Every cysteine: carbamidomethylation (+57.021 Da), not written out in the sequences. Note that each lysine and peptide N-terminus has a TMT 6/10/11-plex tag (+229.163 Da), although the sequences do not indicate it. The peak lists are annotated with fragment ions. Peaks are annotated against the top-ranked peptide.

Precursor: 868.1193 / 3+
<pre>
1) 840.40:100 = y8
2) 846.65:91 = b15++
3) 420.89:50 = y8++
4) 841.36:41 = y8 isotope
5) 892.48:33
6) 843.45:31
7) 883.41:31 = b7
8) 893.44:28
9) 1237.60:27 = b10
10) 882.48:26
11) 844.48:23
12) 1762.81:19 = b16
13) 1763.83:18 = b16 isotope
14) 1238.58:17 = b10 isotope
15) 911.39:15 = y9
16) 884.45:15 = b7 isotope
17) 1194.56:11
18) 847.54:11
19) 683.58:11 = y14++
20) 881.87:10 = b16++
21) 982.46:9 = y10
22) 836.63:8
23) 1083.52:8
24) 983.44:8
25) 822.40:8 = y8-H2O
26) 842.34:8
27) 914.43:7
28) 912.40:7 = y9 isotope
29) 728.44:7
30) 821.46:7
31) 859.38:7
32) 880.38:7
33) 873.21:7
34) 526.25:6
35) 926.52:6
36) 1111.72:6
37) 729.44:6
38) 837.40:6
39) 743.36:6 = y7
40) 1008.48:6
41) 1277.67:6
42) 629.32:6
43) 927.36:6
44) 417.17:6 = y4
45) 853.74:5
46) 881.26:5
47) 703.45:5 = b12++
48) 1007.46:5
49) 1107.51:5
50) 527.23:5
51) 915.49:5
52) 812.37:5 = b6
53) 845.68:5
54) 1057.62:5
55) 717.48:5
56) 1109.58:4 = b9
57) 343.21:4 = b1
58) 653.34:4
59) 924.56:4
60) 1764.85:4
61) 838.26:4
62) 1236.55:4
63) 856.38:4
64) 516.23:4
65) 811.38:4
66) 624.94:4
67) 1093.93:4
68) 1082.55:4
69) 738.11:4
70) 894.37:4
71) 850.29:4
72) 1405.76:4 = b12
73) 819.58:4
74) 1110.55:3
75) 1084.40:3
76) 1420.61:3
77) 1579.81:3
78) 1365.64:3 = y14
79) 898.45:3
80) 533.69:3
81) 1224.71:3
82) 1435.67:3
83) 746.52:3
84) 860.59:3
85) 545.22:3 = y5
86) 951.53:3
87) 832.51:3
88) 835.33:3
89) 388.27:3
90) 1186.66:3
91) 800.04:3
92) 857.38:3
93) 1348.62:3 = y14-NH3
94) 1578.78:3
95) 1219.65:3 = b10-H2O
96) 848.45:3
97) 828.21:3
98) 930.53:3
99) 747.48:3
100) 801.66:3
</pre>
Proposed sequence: LPSPTSAPQ[Deamidated]QPASQAAPPTQGQGR (prob. 90%); else LPSPTSAPQQ[Deamidated]PASQAAPPTQGQGR (prob. 5%)
The doubt is over which residue is modified.
Modified residues: deamidation on Q9
Chemical formula: C108[13C]4H181N32[15N]O38
Monoisotopic mass: 2601.3350 Da
Precursor mass error: +0.4 ppm
Matched intensity: 52%
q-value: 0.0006
Species: Homo sapiens
Observed mass: 2601.336 Da

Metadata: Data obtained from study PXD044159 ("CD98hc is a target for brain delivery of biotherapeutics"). The analysed material came from Homo sapiens. enzyme=trypsin. Mass spectrometer: Orbitrap Fusion. Fragmentation method: CID. Low-resolution MS/MS; allow 0.5 m/z on fragment masses.